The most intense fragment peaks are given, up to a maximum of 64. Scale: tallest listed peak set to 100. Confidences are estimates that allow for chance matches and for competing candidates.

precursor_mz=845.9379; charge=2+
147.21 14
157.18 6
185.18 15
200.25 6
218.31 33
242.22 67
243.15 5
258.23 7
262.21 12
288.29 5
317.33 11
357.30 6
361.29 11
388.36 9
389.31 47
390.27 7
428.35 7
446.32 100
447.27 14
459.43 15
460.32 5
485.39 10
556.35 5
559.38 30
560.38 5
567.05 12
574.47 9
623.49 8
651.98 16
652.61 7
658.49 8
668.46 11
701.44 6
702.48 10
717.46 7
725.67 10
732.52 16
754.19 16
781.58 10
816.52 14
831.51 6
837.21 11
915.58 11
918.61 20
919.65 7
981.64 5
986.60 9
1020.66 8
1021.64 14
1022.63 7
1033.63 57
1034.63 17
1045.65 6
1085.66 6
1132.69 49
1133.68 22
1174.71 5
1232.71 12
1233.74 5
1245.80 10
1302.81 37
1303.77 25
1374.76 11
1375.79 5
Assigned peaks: y1 +K = 147.21, y2 +A = 218.31, y3 +V = 317.33, y4 +A = 388.36, y5 +A = 459.43, y6 +D = 574.47, y7 +K = 702.48, y8 +E = 831.51, y9 +S = 918.61, y10 +D = 1033.63, y11 +V = 1132.69, y11 2+ = 567.05, y12 +L = 1245.80, y12 2+ = 623.49, y13 +G = 1302.81, y13 2+ = 651.98, y14 2+ +F = 725.67, y15 2+ +G = 754.19, b2 +(fo)-GV = 185.18, b3 +G = 242.22, b4 +F = 389.31, b5 +G = 446.32, b6 +L = 559.38, b7 +V = 658.49, b12 = 1232.71, b13 +A = 1303.77, b14 +A = 1374.76, y2-H2O = 200.25, y6-H2O = 556.35, b5-H2O = 428.35, a2 = 157.18, a4 = 361.29, precursor-H2O 2+ = 837.21, b4 isotope = 390.27, b5 isotope = 447.27, y5 isotope = 460.32, b6 isotope = 560.38, y9 isotope = 919.65, y10 isotope = 1034.63, y11 isotope = 1133.68, b12 isotope = 1233.74, b14 isotope = 1375.79
Match: (fo)-GVGFGLVDSEKDAAVAK, 0.90
Modifications: formylation on the N-terminus; Source protein: Calsequestrin-1 (CASQ1, P31415); Taxon: Homo sapiens; Residues whose order the peaks leave open: G1-V2

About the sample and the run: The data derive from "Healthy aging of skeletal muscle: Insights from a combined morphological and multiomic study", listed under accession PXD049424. In terms of species, the sample is from Homo sapiens. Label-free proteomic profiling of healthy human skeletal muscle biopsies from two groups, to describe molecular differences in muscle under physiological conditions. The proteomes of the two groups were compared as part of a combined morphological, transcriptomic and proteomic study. Sample conditions: material: skeletal muscle biopsy; clinical group: healthy (no neuromuscular disorder); extract: whole tissue protein lysate, tryptic digest. Protease for the digest: trypsin. Mass spectrometer: Orbitrap Fusion Lumos. Fragmentation method: HCD. The fragment scans are low resolution (about ±0.5 m/z).